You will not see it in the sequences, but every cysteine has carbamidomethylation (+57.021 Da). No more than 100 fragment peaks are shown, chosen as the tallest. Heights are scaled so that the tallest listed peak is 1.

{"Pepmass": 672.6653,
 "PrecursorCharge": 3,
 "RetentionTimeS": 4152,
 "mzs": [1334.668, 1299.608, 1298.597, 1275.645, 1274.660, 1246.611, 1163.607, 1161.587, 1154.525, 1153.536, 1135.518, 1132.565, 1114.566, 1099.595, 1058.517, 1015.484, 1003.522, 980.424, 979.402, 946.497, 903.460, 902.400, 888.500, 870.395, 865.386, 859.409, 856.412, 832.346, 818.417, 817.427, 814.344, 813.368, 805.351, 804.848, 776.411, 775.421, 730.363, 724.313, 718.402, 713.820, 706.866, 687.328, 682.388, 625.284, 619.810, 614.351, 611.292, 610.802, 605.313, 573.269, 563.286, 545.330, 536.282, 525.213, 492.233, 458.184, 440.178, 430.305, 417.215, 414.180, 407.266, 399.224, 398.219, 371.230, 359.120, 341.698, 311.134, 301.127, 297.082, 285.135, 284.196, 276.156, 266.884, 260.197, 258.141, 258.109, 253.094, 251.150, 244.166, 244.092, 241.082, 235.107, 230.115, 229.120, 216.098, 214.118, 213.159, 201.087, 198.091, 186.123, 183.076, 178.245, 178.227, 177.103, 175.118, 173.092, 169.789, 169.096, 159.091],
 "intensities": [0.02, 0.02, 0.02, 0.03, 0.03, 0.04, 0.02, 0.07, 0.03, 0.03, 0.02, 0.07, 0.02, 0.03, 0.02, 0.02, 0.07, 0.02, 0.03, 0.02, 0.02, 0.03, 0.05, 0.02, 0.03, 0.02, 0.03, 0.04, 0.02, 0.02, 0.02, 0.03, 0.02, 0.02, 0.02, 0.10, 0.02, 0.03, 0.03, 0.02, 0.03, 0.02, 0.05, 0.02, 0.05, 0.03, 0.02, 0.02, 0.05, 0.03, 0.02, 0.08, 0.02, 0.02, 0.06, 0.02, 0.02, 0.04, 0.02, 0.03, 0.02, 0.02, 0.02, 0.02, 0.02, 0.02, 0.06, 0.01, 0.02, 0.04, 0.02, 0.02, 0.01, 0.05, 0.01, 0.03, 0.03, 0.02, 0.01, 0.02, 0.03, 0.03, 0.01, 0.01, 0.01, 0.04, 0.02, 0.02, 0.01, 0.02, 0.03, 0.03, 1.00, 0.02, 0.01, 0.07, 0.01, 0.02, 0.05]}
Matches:
- EAQEFHLSQTYHDGLLK, probability 99%
Chemical formula: C90H134N24O29
Error: -0.4 ppm
Explained intensity: 18%
Bonds covered: 10 of 16
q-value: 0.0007
Observed mass: 2014.974 Da
Peak identities: [(545.330, "y5"), (1161.587, "y10"), (173.092, "a2"), (311.134, "b3-H2O"), (682.388, "y6"), (260.197, "y2"), (430.305, "y4"), (183.076, "b2-H2O"), (724.313, "b6-H2O"), (1153.536, "b10-H2O"), (1274.660, "y11"), (1154.525, "b10-NH3"), (946.497, "y8"), (440.178, "b4-H2O"), (563.286, "y14+++"), (458.184, "b4"), (870.395, "b15-NH3++"), (341.698, "y6++"), (201.087, "b2")]

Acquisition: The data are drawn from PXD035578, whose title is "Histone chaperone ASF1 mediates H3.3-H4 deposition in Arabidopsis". Derived from Arabidopsis thaliana. Sample details: strain: Col-0; method: IP-MS, 140 min gradient, Orbitrap. Proteolysis was carried out with trypsin. Fragmented using HCD.